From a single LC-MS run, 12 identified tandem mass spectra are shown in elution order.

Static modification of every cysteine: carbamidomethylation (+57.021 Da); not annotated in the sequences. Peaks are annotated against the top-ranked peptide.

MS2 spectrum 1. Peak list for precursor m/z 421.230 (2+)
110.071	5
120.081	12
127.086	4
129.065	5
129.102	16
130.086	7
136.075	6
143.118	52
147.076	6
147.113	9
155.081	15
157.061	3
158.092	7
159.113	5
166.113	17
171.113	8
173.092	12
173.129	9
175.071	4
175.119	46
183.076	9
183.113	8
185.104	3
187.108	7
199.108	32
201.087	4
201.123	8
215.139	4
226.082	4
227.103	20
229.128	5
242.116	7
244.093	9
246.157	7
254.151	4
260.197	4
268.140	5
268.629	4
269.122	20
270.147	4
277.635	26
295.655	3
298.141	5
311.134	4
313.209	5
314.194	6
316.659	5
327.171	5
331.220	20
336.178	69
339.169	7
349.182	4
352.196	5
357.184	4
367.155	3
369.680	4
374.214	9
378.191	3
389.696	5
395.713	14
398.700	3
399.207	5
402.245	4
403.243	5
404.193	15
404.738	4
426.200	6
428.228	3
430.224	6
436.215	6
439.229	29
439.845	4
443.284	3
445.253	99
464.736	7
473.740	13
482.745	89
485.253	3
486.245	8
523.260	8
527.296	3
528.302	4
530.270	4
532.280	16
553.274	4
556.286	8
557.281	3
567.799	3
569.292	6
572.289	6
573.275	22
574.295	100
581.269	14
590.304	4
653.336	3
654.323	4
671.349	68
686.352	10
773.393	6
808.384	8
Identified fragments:
y1 +R 175.119
y2 +A 246.157
y3 +Q 374.214
y4 +A 445.253
y5 +E 574.295
y6 +P 671.349
y6 2+ 336.178
b2 +GI 171.113
y1-NH3 158.092
y2-NH3 229.128
y4-NH3 428.228
y5-H2O 556.286
y6-H2O 653.336
y6-NH3 654.323
y6-H2O 2+ 327.171
a2 143.118
EA-CO internal 173.092
EA-H2O internal 183.076
PE-CO internal 199.108
EA internal 201.087
PE internal 227.103
PEA internal 298.141
PEAQ internal 426.200
Match: GIPEAQAR, probability 99%
PTMs: none | From protein: Iron-sulfur cluster assembly SufBD family protein Rv1462 (Rv1462, P9WFP5)

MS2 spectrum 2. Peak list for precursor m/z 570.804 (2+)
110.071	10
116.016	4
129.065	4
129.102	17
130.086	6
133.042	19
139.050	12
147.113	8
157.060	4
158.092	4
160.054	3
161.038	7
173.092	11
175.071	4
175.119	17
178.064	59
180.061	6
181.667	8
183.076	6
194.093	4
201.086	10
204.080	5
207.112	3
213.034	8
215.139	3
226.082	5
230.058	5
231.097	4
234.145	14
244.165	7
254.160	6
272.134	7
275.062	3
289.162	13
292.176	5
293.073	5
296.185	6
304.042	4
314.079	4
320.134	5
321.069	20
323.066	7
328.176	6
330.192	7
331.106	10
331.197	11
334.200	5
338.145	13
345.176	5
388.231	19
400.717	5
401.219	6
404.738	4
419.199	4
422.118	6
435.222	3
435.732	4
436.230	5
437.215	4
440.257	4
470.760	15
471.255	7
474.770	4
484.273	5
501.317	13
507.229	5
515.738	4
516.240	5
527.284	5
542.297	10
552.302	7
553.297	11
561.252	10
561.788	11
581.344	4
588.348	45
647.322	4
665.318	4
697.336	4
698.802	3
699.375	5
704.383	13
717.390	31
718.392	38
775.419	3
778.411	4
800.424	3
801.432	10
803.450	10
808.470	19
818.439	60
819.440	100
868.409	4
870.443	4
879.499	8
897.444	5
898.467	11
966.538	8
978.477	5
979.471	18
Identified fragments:
y1 +K 147.113
y2 +P 244.165
y3 +S 331.197
y5 +HI 581.344
y8 +GGL 808.470
y8 2+ 404.738
y9 +A 879.499
y9 2+ 440.257
y10 +S 966.538
y11 2+ +S 527.284
b2 +SS 175.071
b8 697.336
b10 +IS 897.444
y1-H2O 129.102
y1-NH3 130.086
y10-H2O 2+ 474.770
b2-H2O 157.060
precursor-H2O 2+ 561.788
immonium H 110.071
Match: SSSAGGLHISPK, probability 90%
PTMs: none | From protein: Putative monooxygenase Rv1533 (Rv1533, O06179)
Looks chimeric with: CCTESLVNR, 2+, precursor 569.75. Ions: y1 175.119, y2 289.162, b2 321.069, y3 388.231, b3 422.118, y4 501.317, y5 588.348, y6 717.390, y7 818.439

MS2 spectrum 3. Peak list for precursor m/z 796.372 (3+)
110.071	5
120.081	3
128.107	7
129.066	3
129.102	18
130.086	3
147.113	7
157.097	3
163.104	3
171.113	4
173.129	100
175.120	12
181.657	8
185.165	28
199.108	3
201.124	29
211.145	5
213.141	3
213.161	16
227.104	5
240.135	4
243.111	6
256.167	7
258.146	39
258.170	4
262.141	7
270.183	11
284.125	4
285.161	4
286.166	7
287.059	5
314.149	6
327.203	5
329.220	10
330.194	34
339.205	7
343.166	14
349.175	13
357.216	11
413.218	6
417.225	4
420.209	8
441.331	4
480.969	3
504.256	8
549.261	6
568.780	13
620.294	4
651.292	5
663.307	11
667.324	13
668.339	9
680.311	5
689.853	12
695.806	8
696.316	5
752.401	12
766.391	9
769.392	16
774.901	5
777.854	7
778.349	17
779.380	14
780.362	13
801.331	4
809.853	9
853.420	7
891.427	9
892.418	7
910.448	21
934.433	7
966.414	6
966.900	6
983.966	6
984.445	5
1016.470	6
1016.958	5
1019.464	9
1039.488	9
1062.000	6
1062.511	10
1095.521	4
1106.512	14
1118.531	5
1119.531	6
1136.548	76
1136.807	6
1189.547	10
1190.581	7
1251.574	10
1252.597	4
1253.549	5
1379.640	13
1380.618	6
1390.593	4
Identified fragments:
y1 +K 147.113
y2 +D 262.141
y3 +S 349.175
y4 +A 420.209
y5 +E 549.261
y6 +N 663.307
y8 +ID 891.427
y10 +GA 1019.464
y11 +S 1106.512
y12 +M(ox) 1253.549
y13 +H 1390.593
y13 2+ 695.806
y15 2+ +PM 809.853
y18 2+ +ANQ 966.414
b2 +TV 201.124
b3 +G 258.146
b4 +V 357.216
b19 2+ 984.445
y1-H2O 129.102
y1-NH3 130.086
y12-CH4SO 1189.547
y15-CH4SO 2+ 777.854
y15-NH3 2+ 801.331
b3-H2O 240.135
b4-H2O 339.205
b8-NH3 752.401
a2 173.129
a4 329.220
VGV internal 256.167
VVA internal 270.183
ANQ internal 314.149
GVVA internal 327.203
IDN internal 343.166
VANQ internal 413.218
immonium H 110.071
Match: TVGVVANQPMHM(ox)SGAIDNEASDK, probability 99%
PTMs: oxidation on M12 | From protein: Biotin-dependent long chain acyl-coenzyme A carboxylase beta4 subunit (accD4, O53578)

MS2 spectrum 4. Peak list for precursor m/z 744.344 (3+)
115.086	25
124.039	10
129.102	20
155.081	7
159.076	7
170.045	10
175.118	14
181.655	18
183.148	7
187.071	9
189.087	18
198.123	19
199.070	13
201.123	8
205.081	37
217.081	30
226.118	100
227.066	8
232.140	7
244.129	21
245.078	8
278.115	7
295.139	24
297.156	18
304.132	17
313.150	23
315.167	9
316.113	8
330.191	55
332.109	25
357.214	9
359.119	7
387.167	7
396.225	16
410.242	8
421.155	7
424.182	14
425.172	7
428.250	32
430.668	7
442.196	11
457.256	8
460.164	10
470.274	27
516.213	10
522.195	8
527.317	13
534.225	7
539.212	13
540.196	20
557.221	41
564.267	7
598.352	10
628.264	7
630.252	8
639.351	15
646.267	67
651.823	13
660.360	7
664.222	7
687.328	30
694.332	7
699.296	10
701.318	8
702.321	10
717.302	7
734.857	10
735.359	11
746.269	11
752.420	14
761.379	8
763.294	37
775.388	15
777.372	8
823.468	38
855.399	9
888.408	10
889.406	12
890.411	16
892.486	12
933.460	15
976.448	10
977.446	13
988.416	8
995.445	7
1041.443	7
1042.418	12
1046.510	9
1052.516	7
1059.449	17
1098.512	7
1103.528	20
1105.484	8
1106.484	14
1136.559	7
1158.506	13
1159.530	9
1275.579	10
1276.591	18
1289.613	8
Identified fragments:
y2 +DA 205.081
y4 +SE 421.155
y6 +PQ 646.267
y7 +A 717.302
y14 2+ 734.857
b3 +VGM(ox) 304.132
b5 +TE 534.225
b7 +ND 763.294
b9 +PQ 988.416
b10 +A 1059.449
b11 +V 1158.506
b13 2+ +KD 701.318
y2-H2O 187.071
y3-H2O 316.113
y6-H2O 628.264
y7-H2O 699.296
b4-H2O 387.167
b5-H2O 516.213
b6-H2O 630.252
b7-NH3 746.269
b10-CH4SO 995.445
b10-H2O 1041.443
b10-NH3 1042.418
a2 129.102
PQS-H2O internal 295.139
PQA internal 297.156
PQS internal 313.150
SED internal 332.109
KDL internal 357.214
END internal 359.119
PQAV internal 396.225
LAPQ internal 410.242
KDLA internal 428.250
PQSE internal 442.196
TEND internal 460.164
PQSED internal 557.221
y14 2+ 13C 735.359
Match: VGM(ox)TENDPQAVKDLAPQSEDA, probability 99%
PTMs: oxidation on M3 | From protein: Ferredoxin (fdxC, O50433)

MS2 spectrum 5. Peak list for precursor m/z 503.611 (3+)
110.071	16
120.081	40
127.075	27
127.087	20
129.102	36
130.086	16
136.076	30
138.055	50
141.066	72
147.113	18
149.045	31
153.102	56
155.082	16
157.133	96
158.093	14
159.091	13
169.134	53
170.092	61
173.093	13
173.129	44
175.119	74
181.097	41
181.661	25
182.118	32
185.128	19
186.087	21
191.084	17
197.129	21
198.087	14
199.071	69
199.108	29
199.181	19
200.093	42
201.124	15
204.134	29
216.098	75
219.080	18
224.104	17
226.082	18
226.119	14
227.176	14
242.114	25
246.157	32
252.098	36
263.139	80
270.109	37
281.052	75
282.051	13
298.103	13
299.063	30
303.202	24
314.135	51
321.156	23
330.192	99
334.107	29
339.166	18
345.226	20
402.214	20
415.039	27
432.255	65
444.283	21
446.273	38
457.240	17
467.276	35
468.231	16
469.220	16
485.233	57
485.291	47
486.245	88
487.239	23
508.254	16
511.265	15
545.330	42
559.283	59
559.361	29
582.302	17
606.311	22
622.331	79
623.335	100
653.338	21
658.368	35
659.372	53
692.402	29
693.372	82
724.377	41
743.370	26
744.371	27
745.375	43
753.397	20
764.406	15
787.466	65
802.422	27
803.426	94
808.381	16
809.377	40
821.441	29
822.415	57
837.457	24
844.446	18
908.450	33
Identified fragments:
y1 +R 175.119
y2 +A 246.157
y3 2+ +D 181.097
y5 +PT 559.283
b5 511.265
b6 +A 582.302
b7 +A 653.338
b8 +A 724.377
b9 +I 837.457
y1-NH3 158.093
b13-H2O 2+ 623.335
Match: RDPAAAAAILPTDAR, probability 90%
PTMs: none | From protein: tRNA dimethylallyltransferase (miaA, P9WJW1)

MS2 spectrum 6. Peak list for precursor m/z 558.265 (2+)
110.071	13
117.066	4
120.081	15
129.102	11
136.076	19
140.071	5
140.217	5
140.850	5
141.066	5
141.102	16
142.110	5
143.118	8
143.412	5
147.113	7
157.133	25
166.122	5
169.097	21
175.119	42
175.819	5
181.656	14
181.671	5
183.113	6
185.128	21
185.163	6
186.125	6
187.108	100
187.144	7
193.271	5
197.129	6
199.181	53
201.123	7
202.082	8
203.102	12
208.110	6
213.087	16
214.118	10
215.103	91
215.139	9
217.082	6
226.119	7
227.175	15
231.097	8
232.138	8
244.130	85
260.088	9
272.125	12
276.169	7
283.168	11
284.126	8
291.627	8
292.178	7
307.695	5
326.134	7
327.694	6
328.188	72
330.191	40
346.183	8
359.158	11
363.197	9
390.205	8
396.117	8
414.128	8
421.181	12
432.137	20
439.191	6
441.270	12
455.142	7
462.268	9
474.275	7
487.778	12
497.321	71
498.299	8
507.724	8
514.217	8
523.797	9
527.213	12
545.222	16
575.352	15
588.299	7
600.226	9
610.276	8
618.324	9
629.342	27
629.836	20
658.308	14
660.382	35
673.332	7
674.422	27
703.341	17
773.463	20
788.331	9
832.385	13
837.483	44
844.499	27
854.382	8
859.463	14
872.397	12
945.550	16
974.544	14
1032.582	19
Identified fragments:
y3 +PAG 244.130
y4 +D 359.158
y9 788.331
b2 +DV 215.103
b3 +L 328.188
b4 +L 441.270
b5 +G 498.299
b9 872.397
y3-H2O 226.119
y7-H2O 600.226
b9-H2O 854.382
a2 187.108
GSG internal 202.082
SGD internal 260.088
DPA internal 284.126
Match: DVLLGSGDDPAG, probability 99%
PTMs: none | From protein: Conserved protein (Rv2134c, O06241)
Looks chimeric with: LATEPDAHYVLVSTR, 3+, precursor 557.96. Ions: y1 175.119, b2 185.128, y2 276.169, y3 363.197, y4 462.268, y5 575.352, y6 674.422, y7 837.483, y8 974.544

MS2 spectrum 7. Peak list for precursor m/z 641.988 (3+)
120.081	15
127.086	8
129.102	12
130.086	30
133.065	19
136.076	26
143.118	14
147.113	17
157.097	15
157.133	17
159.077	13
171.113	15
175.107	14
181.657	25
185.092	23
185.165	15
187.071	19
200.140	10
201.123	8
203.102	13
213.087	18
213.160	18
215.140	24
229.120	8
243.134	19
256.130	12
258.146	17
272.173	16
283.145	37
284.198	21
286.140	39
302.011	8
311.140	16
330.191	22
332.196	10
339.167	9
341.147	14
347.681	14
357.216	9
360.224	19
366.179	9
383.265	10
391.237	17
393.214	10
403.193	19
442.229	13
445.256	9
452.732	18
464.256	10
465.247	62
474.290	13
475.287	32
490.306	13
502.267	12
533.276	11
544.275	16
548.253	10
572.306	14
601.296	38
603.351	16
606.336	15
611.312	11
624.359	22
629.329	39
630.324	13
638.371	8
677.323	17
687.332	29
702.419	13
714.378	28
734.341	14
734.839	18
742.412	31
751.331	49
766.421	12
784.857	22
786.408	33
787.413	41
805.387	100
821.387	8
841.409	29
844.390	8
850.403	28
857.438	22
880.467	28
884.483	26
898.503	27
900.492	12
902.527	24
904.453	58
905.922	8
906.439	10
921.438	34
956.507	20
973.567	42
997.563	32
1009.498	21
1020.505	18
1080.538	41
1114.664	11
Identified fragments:
y1 +K 147.113
y3 +M(ox)V 393.214
y4 +A 464.256
y7 +GDD 751.331
y8 +V 850.403
y9 +A 921.438
y10 +V 1020.505
b3 +HVE 366.179
b4 +V 465.247
b6 +PD 677.323
b6 2+ 339.167
b7 +Q 805.387
b7 2+ 403.193
b8 +V 904.453
b8 2+ 452.732
b9 2+ +V 502.267
y1-H2O 129.102
y1-NH3 130.086
y7-CH4SO 687.332
y9-CH4SO 857.438
y10-CH4SO 956.507
PDQ internal 341.147
DQVV internal 442.229
Match: HVEVPDQVVAVGDDAM(ox)VK, probability 99%
PTMs: oxidation on M16 | From protein: Small ribosomal subunit protein bS1 (rpsA, P9WH43)

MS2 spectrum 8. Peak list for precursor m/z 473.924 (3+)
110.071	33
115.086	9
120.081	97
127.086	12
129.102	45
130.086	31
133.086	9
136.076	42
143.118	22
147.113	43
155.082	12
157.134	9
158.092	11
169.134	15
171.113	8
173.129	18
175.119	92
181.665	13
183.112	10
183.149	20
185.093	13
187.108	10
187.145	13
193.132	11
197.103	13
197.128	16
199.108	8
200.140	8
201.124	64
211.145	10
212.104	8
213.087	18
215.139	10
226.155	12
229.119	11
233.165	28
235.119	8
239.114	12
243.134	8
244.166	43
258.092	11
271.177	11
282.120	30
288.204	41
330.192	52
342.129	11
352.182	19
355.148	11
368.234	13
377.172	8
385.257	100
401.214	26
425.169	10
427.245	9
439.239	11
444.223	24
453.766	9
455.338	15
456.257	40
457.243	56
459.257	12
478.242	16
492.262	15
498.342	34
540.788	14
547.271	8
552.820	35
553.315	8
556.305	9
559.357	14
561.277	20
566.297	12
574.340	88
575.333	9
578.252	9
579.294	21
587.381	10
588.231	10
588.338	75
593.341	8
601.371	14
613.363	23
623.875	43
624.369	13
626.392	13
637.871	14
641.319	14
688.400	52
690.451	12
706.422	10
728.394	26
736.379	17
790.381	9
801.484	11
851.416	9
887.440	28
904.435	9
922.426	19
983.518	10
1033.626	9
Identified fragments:
y1 +R 175.119
y2 +L 288.204
y3 +P 385.257
y3 2+ 193.132
y4 +L 498.342
y5 +D 613.363
y6 +D 728.394
b3 +SGH 282.120
b5 +PV 478.242
b6 +T 579.294
b9 +LDD 922.426
y1-NH3 158.092
y2-NH3 271.177
y3-NH3 368.234
b6-H2O 561.277
PVTLDD internal 641.319
immonium H 110.071
Match: SGHPVTLDDLPLR, probability 99%
PTMs: none | From protein: Histidinol-phosphate aminotransferase (hisC, P9WML7)

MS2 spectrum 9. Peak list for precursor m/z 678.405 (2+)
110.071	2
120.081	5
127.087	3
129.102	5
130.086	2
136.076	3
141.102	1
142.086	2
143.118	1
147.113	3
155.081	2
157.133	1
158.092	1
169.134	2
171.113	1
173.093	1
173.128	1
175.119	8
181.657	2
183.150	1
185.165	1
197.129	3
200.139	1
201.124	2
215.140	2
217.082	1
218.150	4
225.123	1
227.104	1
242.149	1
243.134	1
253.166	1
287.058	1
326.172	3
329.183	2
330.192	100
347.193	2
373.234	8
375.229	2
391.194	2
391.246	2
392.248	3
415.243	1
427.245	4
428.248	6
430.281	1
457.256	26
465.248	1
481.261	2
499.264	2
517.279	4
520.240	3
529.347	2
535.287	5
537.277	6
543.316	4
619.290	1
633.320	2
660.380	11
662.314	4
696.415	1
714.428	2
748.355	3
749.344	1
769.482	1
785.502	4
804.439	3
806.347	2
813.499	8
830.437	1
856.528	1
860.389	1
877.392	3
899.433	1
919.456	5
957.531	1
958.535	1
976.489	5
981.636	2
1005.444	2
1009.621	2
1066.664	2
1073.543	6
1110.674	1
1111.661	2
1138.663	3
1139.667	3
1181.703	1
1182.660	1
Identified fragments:
y1 +K 147.113
y2 +A 218.150
y3 +E 347.193
y5 +PV 543.316
b6 714.428
b7 +V 813.499
b9 +PV 1009.621
b10 +E 1138.663
y1-H2O 129.102
y1-NH3 130.086
y2-H2O 200.139
y2-NH3 201.124
y3-H2O 329.183
y4-H2O 428.248
b2-NH3 253.166
b6-H2O 696.415
a7 785.502
a10 1110.674
immonium F 120.081
b10 13C 1139.667
Match: LRVPFTVPVEAK, probability 90%
PTMs: none | From protein: Possible dioxygenase (Rv3161c, O53311)

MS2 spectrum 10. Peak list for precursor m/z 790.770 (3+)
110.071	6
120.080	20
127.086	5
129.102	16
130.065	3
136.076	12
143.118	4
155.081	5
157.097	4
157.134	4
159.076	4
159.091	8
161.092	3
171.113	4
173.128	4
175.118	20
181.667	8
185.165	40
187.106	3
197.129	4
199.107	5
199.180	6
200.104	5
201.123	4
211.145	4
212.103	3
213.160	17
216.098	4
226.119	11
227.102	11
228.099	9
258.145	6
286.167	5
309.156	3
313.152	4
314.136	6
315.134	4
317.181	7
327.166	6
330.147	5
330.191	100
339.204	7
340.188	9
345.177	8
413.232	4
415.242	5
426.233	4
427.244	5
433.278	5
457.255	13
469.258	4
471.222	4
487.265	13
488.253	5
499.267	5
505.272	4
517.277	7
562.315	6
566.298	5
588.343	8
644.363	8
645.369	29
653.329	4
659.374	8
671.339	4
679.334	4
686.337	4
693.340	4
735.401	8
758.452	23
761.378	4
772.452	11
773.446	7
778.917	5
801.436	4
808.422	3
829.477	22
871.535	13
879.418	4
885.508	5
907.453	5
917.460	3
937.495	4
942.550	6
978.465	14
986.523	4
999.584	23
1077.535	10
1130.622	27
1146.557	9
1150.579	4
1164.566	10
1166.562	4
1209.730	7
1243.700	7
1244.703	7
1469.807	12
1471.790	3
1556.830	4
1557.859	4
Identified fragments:
y4 433.278
y5 +E 562.315
y7 +PI 772.452
y8 +G 829.477
y8 2+ 415.242
y9 +L 942.550
y10 +G 999.584
y11 +M 1130.622
y12 +I 1243.700
y14 +PE 1469.807
y14 2+ 735.401
y15 +S 1556.830
y15 2+ 778.917
b2 +IV 213.160
b7 644.363
y1-H2O 129.102
a2 185.165
TGV internal 258.145
SPE internal 314.136
PEI internal 340.188
VSTG internal 345.177
y12 13C 1244.703
Match: IVSTGVSGLSPEIMGLGPIEASKK, probability 98%
PTMs: none | From protein: Probable beta-ketoacyl CoA thiolase FadA3 (fadA3, O53422)
Looks chimeric with: GEQLVHDGAAVSPGALLIGGTVVGR, 3+, precursor 791.77. Ions: y1 175.118, y6 588.343, y7 645.369, y8 758.452, y9 871.535, b10 978.465, b11 1077.535, b12 1164.566, y13 1209.730

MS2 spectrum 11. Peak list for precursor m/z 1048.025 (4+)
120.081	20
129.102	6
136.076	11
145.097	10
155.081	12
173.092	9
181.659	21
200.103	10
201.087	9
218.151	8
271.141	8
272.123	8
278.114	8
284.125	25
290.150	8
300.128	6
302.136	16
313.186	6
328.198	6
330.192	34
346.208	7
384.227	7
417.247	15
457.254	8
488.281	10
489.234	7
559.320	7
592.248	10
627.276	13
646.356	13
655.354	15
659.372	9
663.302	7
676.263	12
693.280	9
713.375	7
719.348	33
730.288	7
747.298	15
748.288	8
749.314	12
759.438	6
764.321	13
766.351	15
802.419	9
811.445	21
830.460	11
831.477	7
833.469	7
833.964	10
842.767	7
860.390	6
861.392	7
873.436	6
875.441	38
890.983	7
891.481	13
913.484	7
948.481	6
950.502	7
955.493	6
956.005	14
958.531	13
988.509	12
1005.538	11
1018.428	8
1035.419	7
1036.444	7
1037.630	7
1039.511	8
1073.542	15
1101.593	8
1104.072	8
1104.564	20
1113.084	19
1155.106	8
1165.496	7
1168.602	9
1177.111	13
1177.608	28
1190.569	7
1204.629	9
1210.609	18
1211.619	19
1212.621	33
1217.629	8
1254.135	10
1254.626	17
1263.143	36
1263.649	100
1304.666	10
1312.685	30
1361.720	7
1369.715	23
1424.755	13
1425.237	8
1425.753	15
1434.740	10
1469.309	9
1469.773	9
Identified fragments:
y2 +AK 218.151
y3 +Q 346.208
y4 +A 417.247
y5 +A 488.281
y6 +A 559.320
y7 +S 646.356
y8 +L 759.438
y9 +A 830.460
y10 +Q 958.531
y11 +D 1073.542
y12 +H 1210.609
y14 +TL 1424.755
y16 2+ +LK 833.469
y17 2+ +D 890.983
y18 2+ +E 955.493
y22 2+ 1177.111
y23 2+ +A 1212.621
y24 2+ +T 1263.143
y25 2+ +V 1312.685
y25 3+ 875.441
b2 +AT 173.092
b3 +E 302.136
b6 +YNN 693.280
b7 +A 764.321
b10 +AEA 1035.419
b29 3+ 1039.511
y1-H2O 129.102
y3-H2O 328.198
y21-NH3 2+ 1104.072
y22-NH3 2+ 1168.602
y24-H2O 2+ 1254.135
y24-NH3 2+ 1254.626
b2-H2O 155.081
b3-H2O 284.125
b6-NH3 676.263
b7-NH3 747.298
b10-NH3 1018.428
b11-NH3 1165.496
a2 145.097
AQ internal 200.103
AE internal 201.087
AAQ internal 271.141
AAE internal 272.123
YN internal 278.114
AFA internal 290.150
NNA internal 300.128
AQL internal 313.186
AAQL internal 384.227
immonium F 120.081
immonium Y 136.076
y16 2+ 13C 833.964
y17 2+ 13C 891.481
y21-NH3 2+ 13C 1104.564
y22 2+ 13C 1177.608
y12 13C 1211.619
y24 2+ 13C 1263.649
y14 13C 1425.753
Match: ATEYNNAAEAFAAQLVTAEQSVEDLKTLHDQALSAAAQAK, probability 99%
PTMs: none | From protein: PspA protein (pspA, P9WHP5)

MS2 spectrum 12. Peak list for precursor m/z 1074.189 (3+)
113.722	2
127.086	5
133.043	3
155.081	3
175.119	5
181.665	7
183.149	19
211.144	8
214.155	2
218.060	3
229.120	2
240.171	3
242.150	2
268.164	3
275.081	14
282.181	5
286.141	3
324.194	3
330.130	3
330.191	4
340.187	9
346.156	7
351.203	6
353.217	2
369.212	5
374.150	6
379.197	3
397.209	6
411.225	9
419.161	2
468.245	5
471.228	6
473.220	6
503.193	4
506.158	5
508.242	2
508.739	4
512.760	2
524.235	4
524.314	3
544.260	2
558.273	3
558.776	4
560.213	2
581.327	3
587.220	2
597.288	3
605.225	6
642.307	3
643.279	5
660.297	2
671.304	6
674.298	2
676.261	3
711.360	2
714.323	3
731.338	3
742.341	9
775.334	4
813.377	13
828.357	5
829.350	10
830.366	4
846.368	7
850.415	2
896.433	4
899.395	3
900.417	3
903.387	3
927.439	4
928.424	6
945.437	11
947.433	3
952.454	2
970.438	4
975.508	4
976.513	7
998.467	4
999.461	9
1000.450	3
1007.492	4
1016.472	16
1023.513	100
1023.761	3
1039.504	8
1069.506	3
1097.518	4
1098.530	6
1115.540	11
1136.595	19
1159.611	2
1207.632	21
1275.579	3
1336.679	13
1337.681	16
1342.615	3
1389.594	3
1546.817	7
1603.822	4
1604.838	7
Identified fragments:
y1 +R 175.119
y4 +SMM 524.235
y5 +F 671.304
y6 +A 742.341
y7 +A 813.377
y9 +PI 1023.513
y10 +L 1136.595
y11 +A 1207.632
y12 +E 1336.679
y14 +PI 1546.817
y15 +G 1603.822
b2 +QI 242.150
b6 660.297
b7 +A 731.338
b8 +D 846.368
b9 +V 945.437
b10 +A 1016.472
b11 +V 1115.540
b12 +C 1275.579
b14 +GG 1389.594
b3-NH3 324.194
b4-NH3 471.228
b6-NH3 643.279
b7-NH3 714.323
b8-H2O 828.357
b8-NH3 829.350
b9-H2O 927.439
b10-H2O 998.467
b10-NH3 999.461
b11-H2O 1097.518
b11-NH3 1098.530
a2 214.155
GP-CO internal 127.086
GP internal 155.081
PI-CO internal 183.149
PI internal 211.144
CG internal 218.060
VE internal 229.120
GPI internal 268.164
CGG internal 275.081
ALP internal 282.181
ADV internal 286.141
PIE internal 340.187
PIAA internal 353.217
VCGG internal 374.150
EGPI internal 397.209
PIEA internal 411.225
VM(ox)GD internal 419.161
immonium C(cam) 133.043
y12 13C 1337.681
y15 13C 1604.838
Match: QIVM(ox)GDADVAVCGGVEGPIEALPIAAFSMMR, probability 99%
PTMs: oxidation on M4 | From protein: 3-oxoacyl-[acyl-carrier-protein] synthase 1 (kasA, P9WQD9)

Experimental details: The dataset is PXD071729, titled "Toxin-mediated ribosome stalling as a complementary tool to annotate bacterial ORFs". The sample was prepared from Mycobacterium tuberculosis H37Rv. Peptides were generated by digestion with trypsin. Mass spectrometer used: Orbitrap Eclipse.